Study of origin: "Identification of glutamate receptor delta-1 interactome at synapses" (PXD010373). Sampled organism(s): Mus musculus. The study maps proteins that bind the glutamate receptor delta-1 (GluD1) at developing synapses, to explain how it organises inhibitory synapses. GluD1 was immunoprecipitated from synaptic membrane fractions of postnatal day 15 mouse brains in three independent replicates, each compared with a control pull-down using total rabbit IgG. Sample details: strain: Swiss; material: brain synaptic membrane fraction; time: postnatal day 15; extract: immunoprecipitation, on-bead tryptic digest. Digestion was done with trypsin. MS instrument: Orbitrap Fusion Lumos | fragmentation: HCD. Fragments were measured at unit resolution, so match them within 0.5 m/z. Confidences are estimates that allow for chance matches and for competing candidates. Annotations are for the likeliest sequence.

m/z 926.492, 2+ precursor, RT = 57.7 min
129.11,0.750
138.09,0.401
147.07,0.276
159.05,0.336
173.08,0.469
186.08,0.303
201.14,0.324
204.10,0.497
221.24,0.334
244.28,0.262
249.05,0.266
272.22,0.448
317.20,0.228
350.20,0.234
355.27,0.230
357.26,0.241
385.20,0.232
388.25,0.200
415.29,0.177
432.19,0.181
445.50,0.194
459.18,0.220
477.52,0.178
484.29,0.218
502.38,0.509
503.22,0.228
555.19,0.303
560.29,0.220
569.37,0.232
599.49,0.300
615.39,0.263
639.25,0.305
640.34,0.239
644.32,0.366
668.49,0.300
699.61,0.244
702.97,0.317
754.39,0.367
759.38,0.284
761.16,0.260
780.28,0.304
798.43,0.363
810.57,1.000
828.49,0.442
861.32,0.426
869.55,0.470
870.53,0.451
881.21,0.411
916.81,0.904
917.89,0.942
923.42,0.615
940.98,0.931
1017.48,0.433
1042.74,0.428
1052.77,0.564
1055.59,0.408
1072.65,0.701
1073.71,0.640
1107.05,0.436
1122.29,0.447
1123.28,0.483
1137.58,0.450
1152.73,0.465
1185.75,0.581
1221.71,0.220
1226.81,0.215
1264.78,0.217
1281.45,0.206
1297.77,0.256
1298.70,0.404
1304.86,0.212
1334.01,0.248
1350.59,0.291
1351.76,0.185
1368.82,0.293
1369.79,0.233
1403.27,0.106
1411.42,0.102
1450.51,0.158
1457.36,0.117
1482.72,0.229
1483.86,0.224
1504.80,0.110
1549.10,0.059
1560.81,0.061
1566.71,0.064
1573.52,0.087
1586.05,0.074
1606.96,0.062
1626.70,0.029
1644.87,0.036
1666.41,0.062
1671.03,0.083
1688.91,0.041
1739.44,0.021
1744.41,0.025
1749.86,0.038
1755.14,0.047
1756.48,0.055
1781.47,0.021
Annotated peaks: y15++ 810.57 | p-H2O++ 917.89 | y1-H2O+ 129.11 | y5+ 502.38 | y8+ 828.49 | y16++ 861.32 | y10+ 1055.59 | b7-NH3+ 780.28 | b5+ 555.19 | b6+ 668.49 | y13+ 1368.82 | b12+ 1350.59 | y1+ 147.07 | y6+ 615.39 | y12+ 1297.77 | y13+ 13C 1369.79 | y14+ 1482.72 | y3+ 317.20 | y5+ 13C 503.22 | y14+ 13C 1483.86 | b4+ 484.29 | y4+ 445.50 | b12+ 13C 1351.76 | b16-NH3+ 1688.91
Leading candidate: MTHNALENINVIGQGLK (confident, 98%)
Modified residues: none; Chemical formula: C79H134N24O25S; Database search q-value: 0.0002; Species: Mus musculus; Measured neutral mass: 1850.969 Da